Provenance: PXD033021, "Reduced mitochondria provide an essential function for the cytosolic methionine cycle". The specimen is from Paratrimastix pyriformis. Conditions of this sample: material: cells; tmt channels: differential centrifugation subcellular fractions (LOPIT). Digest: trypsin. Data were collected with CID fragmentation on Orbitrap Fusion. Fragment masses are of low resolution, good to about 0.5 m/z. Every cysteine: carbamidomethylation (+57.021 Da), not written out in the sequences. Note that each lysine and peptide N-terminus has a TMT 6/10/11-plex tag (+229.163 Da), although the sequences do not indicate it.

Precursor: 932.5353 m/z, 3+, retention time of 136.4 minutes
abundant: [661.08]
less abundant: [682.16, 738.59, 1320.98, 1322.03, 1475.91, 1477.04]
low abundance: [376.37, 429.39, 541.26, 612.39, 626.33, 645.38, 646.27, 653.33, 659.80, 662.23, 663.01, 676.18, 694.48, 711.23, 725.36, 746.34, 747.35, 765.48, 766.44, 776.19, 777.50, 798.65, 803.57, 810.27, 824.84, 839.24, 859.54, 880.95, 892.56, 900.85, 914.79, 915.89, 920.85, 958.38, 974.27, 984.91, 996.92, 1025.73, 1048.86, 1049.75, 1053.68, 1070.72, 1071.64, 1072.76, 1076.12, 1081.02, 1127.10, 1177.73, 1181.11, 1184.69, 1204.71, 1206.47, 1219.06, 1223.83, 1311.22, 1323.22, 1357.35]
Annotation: {"661.08": "y(11)++", "682.16": "b(11)++", "1320.98": "y(11)", "1475.91": "b(12)", "1477.04": "b(12) iso1", "738.59": "b(12)++", "1322.03": "y(11) iso1", "765.48": "b(6)", "645.38": "y(4)", "429.39": "b(2)", "612.39": "y(10)++", "1025.73": "b(18)++", "766.44": "b(6) iso1", "1076.12": "b(19)++", "646.27": "y(4) iso1"}
Match: AQPPAAPWEQGLPPPVALTPATK - 99%
Modifications: only the fixed ones | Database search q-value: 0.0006 | Precursor neutral mass: 2794.584 Da